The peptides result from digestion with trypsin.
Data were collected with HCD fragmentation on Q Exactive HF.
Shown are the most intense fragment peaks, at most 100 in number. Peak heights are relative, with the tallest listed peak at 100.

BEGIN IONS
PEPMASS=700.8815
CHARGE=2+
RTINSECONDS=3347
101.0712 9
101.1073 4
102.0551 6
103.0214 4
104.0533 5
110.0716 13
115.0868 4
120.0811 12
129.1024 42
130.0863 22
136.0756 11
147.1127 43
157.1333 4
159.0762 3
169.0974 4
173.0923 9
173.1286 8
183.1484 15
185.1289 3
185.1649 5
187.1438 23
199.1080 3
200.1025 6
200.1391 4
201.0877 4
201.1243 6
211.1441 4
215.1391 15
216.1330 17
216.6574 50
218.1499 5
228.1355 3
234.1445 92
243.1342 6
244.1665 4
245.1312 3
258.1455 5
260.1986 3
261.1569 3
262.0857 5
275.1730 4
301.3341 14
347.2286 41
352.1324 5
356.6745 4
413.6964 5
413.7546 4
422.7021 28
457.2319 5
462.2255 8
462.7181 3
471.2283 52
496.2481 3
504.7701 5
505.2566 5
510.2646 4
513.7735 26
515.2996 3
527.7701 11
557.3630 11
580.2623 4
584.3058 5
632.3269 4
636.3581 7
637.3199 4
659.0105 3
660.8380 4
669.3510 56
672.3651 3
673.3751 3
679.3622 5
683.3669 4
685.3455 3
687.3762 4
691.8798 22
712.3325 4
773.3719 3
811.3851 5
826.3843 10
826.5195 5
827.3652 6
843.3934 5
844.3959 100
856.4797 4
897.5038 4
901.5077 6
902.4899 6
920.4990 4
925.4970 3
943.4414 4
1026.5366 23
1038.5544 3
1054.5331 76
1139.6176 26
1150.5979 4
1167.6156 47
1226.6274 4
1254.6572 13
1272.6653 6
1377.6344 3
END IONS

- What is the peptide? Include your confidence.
  ELERVCNPIISK (very high)

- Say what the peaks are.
  844.40 (b7); 234.14 (y2); 1054.53 (b9); 471.23 (b8(2+)); 1167.62 (b10); 147.11 (y1); 129.10 (y1-18); 347.23 (y3); 422.70 (b7(2+)); 1139.62 (a10); 1026.54 (a9); 691.88 (precursor-18(2+)); 130.09 (y1-17); 216.13 (y2-18); 215.14 (a2); 183.15 (PI-28 internal); 1254.66 (b11); 557.36 (y5); 527.77 (b9(2+)); 826.38 (b7-18); 173.13 (IS-28 internal); 462.23 (b8-18(2+)); 636.36 (y11(2+)); 243.13 (b2); 102.06 (a1); 827.37 (b7-17); 201.12 (IS internal); 413.70 (b7-18(2+)); 211.14 (PI internal); 510.26 (b4-18); 101.11 (imm K); 1150.60 (b10-17); 356.67 (b6-18(2+)); 462.72 (b8-17(2+)); 515.30 (y9(2+))